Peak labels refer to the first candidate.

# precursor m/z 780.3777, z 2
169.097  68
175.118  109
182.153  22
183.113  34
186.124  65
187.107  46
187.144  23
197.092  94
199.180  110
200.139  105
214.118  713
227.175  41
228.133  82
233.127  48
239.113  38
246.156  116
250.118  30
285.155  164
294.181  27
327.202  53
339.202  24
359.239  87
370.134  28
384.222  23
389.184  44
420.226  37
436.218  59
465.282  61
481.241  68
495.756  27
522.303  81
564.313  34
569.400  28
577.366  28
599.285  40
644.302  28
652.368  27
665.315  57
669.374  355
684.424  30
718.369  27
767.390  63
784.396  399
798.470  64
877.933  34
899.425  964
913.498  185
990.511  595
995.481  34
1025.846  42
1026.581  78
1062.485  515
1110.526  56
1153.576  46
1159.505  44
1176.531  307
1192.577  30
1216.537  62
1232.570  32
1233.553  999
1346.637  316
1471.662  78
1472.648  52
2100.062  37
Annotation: 175.118: y1 +R; 246.156: y2 +A; 359.239: y3 +I; 522.303: y4 +Y; 669.374: y5 +F; 784.396: y6 +D; 1232.570: y10; 197.092: b2-18; 481.241: b5-18; 644.302: b6-18; 187.107: a2
Suggested sequence: VDLGNYNDFYIAR
P(correct): 0.99
Not ruled out: -
Chemical formula: C71H102N18O22
Calculated mass: 1558.7416 Da
Precursor mass error: -0.5 ppm
Organism: Flavobacterium johnsoniae
Order not fixed by the main ion series: V1-L3, G4-N7

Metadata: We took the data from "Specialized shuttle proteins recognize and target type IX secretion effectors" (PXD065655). Organism: Flavobacterium johnsoniae. Sample conditions: strain: CJ1827 (streptomycin-resistant derivative of ATCC 17061); material: cell lysate; medium: Casitone Yeast Extract (CYE); extract: anti-GFP co-immunoprecipitation after DSSO cross-linking. enzyme=trypsin. Mass spectrometer used: Q Exactive Plus. The software merged each recognised isotope cluster into one peak at charge 1.